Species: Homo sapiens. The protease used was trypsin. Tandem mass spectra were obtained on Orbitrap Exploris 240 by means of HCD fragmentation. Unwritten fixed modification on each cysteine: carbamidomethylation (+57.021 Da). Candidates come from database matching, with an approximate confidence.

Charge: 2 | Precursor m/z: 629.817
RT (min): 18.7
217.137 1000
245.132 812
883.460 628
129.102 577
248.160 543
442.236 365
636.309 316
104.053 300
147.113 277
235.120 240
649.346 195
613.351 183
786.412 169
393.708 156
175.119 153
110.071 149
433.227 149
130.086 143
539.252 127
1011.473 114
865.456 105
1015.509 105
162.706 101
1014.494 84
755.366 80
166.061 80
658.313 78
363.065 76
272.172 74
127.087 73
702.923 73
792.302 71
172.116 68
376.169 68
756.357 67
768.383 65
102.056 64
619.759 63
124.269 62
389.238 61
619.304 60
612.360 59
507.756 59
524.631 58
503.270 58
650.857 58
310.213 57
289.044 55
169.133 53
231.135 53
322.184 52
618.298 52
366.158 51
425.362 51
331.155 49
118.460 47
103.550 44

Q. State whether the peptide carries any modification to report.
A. None to report.

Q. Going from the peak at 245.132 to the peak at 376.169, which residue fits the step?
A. Gap of 131.037 observed, consistent with residue mass 131.040 for methionine (M).

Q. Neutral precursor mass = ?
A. It is 1257.619 Da, since (m/z − 1.00728) × 2 gives that value.

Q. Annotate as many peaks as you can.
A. y1 = 147.11, y2 = 248.16, y6 = 649.35, y7 = 786.41, y7(2+) = 393.71, y8 = 883.46, y8(2+) = 442.24, y9 = 1014.49, y9(2+) = 507.76, b2 = 245.13, b3 = 376.17, b9 = 1011.47, y1-18 = 129.10, y1-17 = 130.09, y2-17 = 231.14, y8-18 = 865.46, y8-18(2+) = 433.23, a2 = 217.14, internal PH = 235.12, internal MPH = 366.16, internal PHSKAD = 636.31, imm(M) = 104.05, imm(H) = 110.07

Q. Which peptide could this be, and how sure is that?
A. MLMPHSKADTK, near certain, 99%

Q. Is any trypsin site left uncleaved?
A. 1 left uncut: after K7.

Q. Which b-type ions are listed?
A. b2, b3 and b9.

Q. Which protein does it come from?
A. Ribosome biogenesis protein BRX1 homolog (BRIX1, Q8TDN6), residues 83 to 93.